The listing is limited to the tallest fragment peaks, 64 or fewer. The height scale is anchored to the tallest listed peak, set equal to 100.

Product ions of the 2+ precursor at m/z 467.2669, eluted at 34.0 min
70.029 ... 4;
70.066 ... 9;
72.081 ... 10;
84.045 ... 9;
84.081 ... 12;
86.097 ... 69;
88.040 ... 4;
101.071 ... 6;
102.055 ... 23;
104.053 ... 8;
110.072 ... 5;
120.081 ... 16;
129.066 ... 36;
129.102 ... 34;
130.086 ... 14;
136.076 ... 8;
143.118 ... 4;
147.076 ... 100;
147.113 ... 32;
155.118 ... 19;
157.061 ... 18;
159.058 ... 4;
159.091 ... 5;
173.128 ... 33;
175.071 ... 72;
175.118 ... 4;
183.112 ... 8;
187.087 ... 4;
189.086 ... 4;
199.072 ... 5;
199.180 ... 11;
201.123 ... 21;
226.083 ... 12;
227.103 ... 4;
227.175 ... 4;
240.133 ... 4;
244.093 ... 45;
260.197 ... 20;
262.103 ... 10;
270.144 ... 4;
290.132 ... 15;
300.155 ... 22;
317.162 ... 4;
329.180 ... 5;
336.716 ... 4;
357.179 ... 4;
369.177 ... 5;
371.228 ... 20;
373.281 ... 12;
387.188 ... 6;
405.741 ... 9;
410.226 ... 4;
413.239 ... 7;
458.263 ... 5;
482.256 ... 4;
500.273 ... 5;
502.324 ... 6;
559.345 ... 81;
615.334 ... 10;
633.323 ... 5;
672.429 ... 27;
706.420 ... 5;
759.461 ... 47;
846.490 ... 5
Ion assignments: 147.113 [y1 +K], 260.197 [y2 +L], 373.281 [y3 +L], 502.324 [y4 +E], 559.345 [y5 +G], 672.429 [y6 +L], 336.716 [y6++], 759.461 [y7 +S], 846.490 [y8 +S], 175.071 [b2 +SS], 262.103 [b3 +S], 129.102 [y1-H2O], 130.086 [y1-NH3], 371.228 [y7-H2O++], 157.061 [b2-H2O], 244.093 [b3-H2O], 357.179 [b4-H2O], 147.076 [a2], 458.263 [p-H2O++], 173.128 [internal-SL-CO], 183.112 [internal-SL-H2O], 199.180 [internal-LL-CO], 201.123 [internal-SL], 227.175 [internal-LL], 300.155 [internal-LGE], 387.188 [internal-SLGE], 413.239 [internal-LGEL], 84.045 [imm. E-H2O], 84.081 [imm. K-NH3], 86.097 [imm. L/I], 102.055 [imm. E]
Hits:
#1 SSSLGELLK 99%
Molecular formula: C40H72N10O15
Monoisotopic mass: 932.5179 Da
Error: +1.5 ppm
Bond coverage: 8 of 8
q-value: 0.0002

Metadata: The sample was taken from Psylliodes chrysocephalus. The sample: material: whole body, adult females (pool of 4). Proteins were digested with trypsin. Instrument = Q Exactive; fragmentation = HCD.